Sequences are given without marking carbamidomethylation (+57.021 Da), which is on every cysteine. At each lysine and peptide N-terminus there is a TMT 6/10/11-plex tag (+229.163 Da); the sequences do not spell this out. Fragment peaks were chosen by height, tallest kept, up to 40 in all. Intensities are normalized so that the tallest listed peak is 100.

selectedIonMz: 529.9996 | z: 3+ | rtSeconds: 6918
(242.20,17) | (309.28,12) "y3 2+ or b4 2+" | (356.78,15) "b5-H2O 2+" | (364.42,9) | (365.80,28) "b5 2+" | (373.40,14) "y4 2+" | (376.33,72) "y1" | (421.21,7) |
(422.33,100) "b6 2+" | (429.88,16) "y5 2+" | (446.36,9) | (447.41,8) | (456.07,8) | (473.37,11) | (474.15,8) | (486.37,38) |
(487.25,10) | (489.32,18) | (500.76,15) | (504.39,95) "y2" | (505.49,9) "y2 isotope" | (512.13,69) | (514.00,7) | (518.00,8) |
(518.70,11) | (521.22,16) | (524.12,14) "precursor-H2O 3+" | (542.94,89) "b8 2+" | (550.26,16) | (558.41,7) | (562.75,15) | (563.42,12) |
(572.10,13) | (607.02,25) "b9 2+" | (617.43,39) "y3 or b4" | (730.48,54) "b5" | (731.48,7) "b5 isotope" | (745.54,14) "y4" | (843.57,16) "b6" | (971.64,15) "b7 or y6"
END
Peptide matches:
  SAQTILQLQK - near certain
Calculated monoisotopic mass: 1586.9761 Da
Intensity explained: 66%
Source protein: Transmembrane and coiled-coil domains protein 1 (TMCC1, O94876)
Protein positions: 288-297
Species: Homo sapiens

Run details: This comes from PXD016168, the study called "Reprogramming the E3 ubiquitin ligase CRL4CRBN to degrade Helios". organism=Homo sapiens. Sample conditions: run type: fraction series; strain: Jurkat; material: cells; health: T-cell acute lymphoblastic leukemia cell line; time: 4 hours; tmt channels: vehicle (DMSO) x3, ALV1 1 µM, ALV2 1 µM; fraction: 13. Protein digestion was performed with trypsin. Instrument and fragmentation method: Orbitrap Fusion Lumos, CID. Expect fragment mass errors of up to 0.5 m/z.